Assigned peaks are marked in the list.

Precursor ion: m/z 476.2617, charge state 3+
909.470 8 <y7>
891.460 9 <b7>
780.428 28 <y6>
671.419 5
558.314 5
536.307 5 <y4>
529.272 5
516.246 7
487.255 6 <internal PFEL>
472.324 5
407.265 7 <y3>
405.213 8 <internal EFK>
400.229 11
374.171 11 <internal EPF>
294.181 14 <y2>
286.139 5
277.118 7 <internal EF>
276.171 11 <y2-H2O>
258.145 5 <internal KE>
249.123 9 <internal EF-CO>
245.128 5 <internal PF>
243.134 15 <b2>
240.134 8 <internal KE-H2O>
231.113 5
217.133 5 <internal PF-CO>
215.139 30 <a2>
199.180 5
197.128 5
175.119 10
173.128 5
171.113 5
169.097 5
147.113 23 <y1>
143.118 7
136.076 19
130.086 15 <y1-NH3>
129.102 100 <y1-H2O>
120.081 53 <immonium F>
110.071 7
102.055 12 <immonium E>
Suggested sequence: IEFKEPFELFK
Confidence in the match: 99%
Competing matches: n/a
Modifications: none; Molecular formula: C71H103N13O18; Monoisotopic mass: 1425.7544 Da; Mass error: +6.2 ppm; Share of listed intensity explained: 77%; Backbone bonds with an ion: 7 of 10; Species: Methanothermobacter thermautotrophicus; Measured neutral mass: 1425.763 Da

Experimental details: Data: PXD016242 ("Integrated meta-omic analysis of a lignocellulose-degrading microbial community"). Recorded for this sample: organism: SEM1b microbial consortium (Ruminiclostridium thermocellum, Coprothermobacter proteolyticus, Methanothermobacter thermautotrophicus and others); material: cells from culture; medium: spruce cellulose medium; time: 23 h. Cleavage enzyme: trypsin. Acquisition: HCD on Q Exactive.